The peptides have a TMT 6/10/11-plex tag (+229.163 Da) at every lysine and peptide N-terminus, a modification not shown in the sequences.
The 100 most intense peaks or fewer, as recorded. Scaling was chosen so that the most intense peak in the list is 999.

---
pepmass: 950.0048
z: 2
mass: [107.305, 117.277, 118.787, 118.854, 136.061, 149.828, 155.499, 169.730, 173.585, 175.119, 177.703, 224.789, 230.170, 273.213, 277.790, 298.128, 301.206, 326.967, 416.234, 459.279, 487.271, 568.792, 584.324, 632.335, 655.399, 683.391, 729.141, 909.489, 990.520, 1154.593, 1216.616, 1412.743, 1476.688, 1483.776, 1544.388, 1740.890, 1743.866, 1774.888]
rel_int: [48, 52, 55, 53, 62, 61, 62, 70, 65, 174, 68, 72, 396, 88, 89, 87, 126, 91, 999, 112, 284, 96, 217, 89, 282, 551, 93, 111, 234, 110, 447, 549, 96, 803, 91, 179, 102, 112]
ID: ADAPVPESTGLLGSAER
ID confidence: high, 99%
Not ruled out: none
Modified residues: only the fixed ones
Formula: C78[13C]4H136N21[15N]O29
Monoisotopic mass: 1897.9948 Da
Intensity explained: 77%
Cleavages seen: 9 of 16
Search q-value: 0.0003
Neutral mass: 1897.995 Da
Residues whose order the peaks leave open: P6-E7, S8-G10, L12-E16
Interpreted peaks: 175.119 y1, 230.170 tag ion, 273.213 a1, 301.206 b1, 416.234 b2, 459.279 a3, 487.271 b3, 584.324 b4, 632.335 y6, 655.399 a5, 683.391 b5, 909.489 b7, 990.520 y10, 1154.593 b10, 1216.616 y12, 1412.743 y14, 1483.776 y15

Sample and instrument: Organism(s): Canis lupus familiaris. Proteins were digested with trypsin. Acquisition instrument: Orbitrap Fusion Lumos.